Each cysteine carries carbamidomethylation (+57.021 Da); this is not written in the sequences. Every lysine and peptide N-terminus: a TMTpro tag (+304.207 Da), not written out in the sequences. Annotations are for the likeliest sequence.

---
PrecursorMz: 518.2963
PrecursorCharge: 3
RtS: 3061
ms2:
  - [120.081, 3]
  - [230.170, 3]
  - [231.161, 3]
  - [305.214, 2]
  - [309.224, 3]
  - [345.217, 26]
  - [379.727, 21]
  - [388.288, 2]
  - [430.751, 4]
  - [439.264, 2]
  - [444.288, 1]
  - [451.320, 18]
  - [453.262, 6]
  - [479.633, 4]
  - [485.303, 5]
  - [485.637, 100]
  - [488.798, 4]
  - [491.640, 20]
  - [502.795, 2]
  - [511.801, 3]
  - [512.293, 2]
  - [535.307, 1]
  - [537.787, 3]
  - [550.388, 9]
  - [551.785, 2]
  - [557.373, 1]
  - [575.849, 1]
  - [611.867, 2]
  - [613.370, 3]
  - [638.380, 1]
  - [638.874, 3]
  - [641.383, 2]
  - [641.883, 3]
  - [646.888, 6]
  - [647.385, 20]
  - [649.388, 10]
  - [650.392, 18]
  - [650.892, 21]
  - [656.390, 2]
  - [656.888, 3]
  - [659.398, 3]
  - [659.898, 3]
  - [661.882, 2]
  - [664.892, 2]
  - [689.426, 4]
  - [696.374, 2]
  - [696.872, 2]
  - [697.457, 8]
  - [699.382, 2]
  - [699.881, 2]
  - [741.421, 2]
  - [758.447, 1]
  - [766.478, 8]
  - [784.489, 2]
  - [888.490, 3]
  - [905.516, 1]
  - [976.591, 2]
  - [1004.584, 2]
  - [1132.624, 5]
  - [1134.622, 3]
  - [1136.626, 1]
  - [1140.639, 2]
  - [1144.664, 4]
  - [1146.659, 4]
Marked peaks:
- parent-H3PO4+++, 485.64
- b_3++, 345.22
- b_4-H3PO4++, 379.73
- y_1, 451.32
- y_2, 550.39
- y_4-H3PO4, 766.48
- y_3, 697.46
- b_5-H3PO4++, 453.26
- b_3, 689.43
- y_6-H2O++, 537.79
- b_1++, 231.16
- imm. F, 120.08
- cleaved tag, 305.21
- b_6++, 551.79
- parent-H2O+++, 512.29
- b_6-H3PO4, 1004.58
- b_6-H3PO4++, 502.80
- b_2-NH3, 557.37
- b_5-H3PO4, 905.52
- b_4-H3PO4, 758.45
Best candidate: RIDS[Phospho]FVK (confidence 0.99)
Mods: phosphorylation on S4
Theoretical neutral mass: 1551.8671 Da
Precursor error: -0.0 ppm
Matched intensity: 54%
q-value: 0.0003
Protein: Inactive rhomboid protein 1 (RHBDF1, Q96CC6)

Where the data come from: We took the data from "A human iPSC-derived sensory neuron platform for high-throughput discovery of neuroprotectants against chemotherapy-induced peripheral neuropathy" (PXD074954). This sample is of Homo sapiens origin. Experimental condition: run type: fraction series; extract: Fe-NTA phosphopeptide enrichment; fraction: 7. Enzymatic digestion was performed using trypsin. Instrument: Orbitrap Ascend (fragmentation by HCD).